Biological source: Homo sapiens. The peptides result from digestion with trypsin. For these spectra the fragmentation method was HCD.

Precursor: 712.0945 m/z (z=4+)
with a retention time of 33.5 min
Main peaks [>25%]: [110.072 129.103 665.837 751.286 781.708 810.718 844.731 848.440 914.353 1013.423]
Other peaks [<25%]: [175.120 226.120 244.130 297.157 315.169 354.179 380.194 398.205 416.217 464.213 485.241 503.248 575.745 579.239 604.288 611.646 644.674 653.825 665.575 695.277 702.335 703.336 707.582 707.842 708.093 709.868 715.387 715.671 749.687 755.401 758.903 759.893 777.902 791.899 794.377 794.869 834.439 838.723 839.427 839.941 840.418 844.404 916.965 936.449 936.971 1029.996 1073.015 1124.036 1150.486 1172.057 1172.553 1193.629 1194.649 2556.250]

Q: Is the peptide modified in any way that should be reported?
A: Yes. Modification entry: deamidation on N2.

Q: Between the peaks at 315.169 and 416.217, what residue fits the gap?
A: The separation is 101.048, consistent with threonine (T) at residue mass 101.048.

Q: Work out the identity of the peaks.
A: {"175.120": "y1", "464.213": "y4", "579.239": "y5", "751.286": "y7", "914.353": "y8", "1013.423": "y9", "1150.486": "y10", "575.745": "y10^2", "794.377": "y15^2", "936.449": "y18^2", "1073.015": "y21^2", "715.671": "y21^3", "1172.057": "y23^2", "781.708": "y23^3", "810.718": "y24^3", "844.404": "y25^3", "665.575": "y26^4", "315.169": "b3", "416.217": "b4", "503.248": "b5", "791.899": "b17^2", "848.440": "b18^2", "916.965": "b19^2", "611.646": "b19^3", "644.674": "b20^3", "297.157": "b3-18", "398.205": "b4-18", "485.241": "b5-18", "839.427": "b18-18^2", "707.582": "prec-18^4", "707.842": "prec-17^4", "244.130": "int. N(deam)K", "110.072": "imm. H", "708.093": "prec-17^4 M+1", "844.731": "y25^3 M+1", "1172.553": "y23^2 M+1"}

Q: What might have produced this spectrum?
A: AN(deam)KTSPTSGEGARPGGIIHVYGDDSSDR
Reliability: 99%
Also possible: n/a